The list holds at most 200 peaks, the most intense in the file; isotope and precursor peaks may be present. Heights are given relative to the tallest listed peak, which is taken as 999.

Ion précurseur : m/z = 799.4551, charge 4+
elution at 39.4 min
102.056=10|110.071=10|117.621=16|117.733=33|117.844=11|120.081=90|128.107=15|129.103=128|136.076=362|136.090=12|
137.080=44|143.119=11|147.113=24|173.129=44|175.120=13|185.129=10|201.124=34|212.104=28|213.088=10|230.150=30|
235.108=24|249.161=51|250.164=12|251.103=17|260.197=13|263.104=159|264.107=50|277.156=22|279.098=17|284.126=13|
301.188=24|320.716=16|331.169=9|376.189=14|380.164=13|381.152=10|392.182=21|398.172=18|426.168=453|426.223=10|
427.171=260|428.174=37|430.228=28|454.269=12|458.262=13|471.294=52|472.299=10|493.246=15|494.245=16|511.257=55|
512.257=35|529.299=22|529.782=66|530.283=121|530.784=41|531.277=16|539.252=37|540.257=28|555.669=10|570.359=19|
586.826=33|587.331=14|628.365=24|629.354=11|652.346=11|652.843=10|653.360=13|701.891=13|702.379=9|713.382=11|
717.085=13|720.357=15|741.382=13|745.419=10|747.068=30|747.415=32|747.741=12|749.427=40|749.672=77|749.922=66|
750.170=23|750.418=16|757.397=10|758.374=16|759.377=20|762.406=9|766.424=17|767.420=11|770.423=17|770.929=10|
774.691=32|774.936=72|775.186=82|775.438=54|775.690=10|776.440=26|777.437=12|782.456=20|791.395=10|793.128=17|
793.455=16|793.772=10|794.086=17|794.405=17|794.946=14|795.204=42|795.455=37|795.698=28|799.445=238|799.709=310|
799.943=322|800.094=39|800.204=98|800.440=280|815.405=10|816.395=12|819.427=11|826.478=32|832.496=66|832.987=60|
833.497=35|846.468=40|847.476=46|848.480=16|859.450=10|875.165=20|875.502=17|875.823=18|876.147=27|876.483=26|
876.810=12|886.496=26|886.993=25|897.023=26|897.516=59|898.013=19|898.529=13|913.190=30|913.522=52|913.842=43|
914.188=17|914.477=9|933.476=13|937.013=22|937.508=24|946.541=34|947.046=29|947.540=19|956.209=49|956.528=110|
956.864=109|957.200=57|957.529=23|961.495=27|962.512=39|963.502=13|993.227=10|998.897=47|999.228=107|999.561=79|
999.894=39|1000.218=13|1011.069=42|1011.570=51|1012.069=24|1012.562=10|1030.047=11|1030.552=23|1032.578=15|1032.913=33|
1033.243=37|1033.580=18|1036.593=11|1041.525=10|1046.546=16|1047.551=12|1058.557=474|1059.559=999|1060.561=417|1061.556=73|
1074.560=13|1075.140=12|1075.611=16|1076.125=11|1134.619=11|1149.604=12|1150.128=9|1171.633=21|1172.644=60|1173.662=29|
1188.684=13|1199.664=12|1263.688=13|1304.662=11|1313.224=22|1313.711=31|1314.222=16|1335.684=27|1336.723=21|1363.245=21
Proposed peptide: VTKEDFVGGLKEVEPSALREVLVEVPNIK (high, 90%)
Mods: none | Chemical formula: C144H240N36O45 | Calculated mass: 3193.7598 Da | Precursor error: +9.8 ppm | Backbone bonds with an ion: 16 of 28 | From protein: CDC48 cell division cycle protein family member (MMP0176, Q6M0U2) | Location: 477-505 | Species: Methanococcus maripaludis | Residues whose order the peaks leave open: D5-F6, P15-E24, P26-N27
Peaks accounted for: 147.113 is y1, 260.197 is y2, 471.294 is y4, 570.359 is y5, 832.496 is y15^2, 897.023 is y16^2, 946.541 is y17^2, 1011.069 is y18^2, 1075.140 is y19^2, 717.085 is y19^3, 1188.684 is y22^2, 913.190 is y25^3, 956.209 is y26^3, 998.897 is y27^3, 749.427 is y27^4, 1032.578 is y28^3, 201.124 is b2, 458.262 is b4, 720.357 is b6, 819.427 is b7, 933.476 is b9, 1046.546 is b10, 652.346 is b12^2, 701.891 is b13^2, 1313.224 is b24^2, 875.823 is b24^3, 129.103 is y1-H2O, 454.269 is y4-NH3, 757.397 is b14-H2O^2, 173.129 is a2, 794.946 is prec-H2O^4, 795.204 is prec-NH3^4, 102.056 is immonium E, 120.081 is immonium F, 472.299 is y4 isotope, 652.843 is b12^2 isotope, 749.672 is y27^4 isotope, 749.922 is y27^4 2nd isotope, 750.170 is y27^4 3rd isotope, 795.455 is prec-NH3^4 isotope, 913.522 is y25^3 isotope, 947.046 is y17^2 isotope, 947.540 is y17^2 2nd isotope, 999.228 is y27^3 isotope, 999.561 is y27^3 2nd isotope, 999.894 is y27^3 3rd isotope, 1011.570 is y18^2 isotope, 1012.069 is y18^2 2nd isotope, 1012.562 is y18^2 3rd isotope, 1032.913 is y28^3 isotope, 1033.243 is y28^3 2nd isotope, 1033.580 is y28^3 3rd isotope, 1047.551 is b10 isotope

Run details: Species in the dataset: Nitratidesulfovibrio vulgaris str. Hildenborough and Methanococcus maripaludis S2. The sample: material: whole cells; medium: CCMA medium, anaerobic, 37 °C; time: stationary phase. The protein sample was treated with trypsin for digestion. How were the spectra acquired? On Orbitrap Exploris 480, using HCD.